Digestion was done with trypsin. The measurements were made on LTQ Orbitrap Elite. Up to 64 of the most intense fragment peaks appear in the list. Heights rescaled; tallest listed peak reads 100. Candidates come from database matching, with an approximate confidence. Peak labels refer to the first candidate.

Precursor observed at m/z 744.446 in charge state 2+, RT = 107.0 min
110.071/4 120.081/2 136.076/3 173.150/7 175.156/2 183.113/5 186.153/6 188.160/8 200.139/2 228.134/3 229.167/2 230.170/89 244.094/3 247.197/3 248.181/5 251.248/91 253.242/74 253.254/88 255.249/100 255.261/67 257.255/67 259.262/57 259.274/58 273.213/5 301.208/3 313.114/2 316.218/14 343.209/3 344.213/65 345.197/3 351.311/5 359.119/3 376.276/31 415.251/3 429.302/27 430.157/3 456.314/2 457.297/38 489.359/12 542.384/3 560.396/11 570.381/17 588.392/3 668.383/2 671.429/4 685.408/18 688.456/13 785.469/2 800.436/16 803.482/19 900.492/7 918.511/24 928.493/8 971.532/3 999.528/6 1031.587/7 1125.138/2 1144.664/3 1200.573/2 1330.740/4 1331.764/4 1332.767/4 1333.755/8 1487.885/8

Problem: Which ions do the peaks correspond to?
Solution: 230.170 (whole tag), 344.213 (b1), 457.297 (b2), 376.276 (y1), 429.302 (a2), 918.511 (y6), 803.482 (y5), 685.408 (b4), 570.381 (b3), 800.436 (b5), 316.218 (a1), 688.456 (y4), 489.359 (y2), 560.396 (y3), 1487.885 (prec), 928.493 (b6), 1031.587 (y7), 900.492 (y6-18), 999.528 (b7), 671.429 (y4-17), 542.384 (a3), 430.157 (internal-N[Deamidated]DQA), 359.119 (internal-N[Deamidated]DQ), 971.532 (a7), 668.383 (b4-17), 785.469 (y5-18)

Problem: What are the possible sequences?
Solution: [TMT6plex]-NIIN[Deamidated]DQALK[TMT6plex]
Posterior probability: 99%

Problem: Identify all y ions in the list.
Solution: y1, y2, y3, y4, y5, y6 and y7.

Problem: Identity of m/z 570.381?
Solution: Ion b3 is the peak at m/z 570.381: the first 3 residues (NII), charge 1+.

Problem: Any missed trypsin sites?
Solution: None.

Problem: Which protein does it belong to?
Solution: Vitellogenin domain-containing protein (MGAL_10B076141, A0A8B6HLJ4), residues 611 to 619 (not unique: other genes encoding it, 2).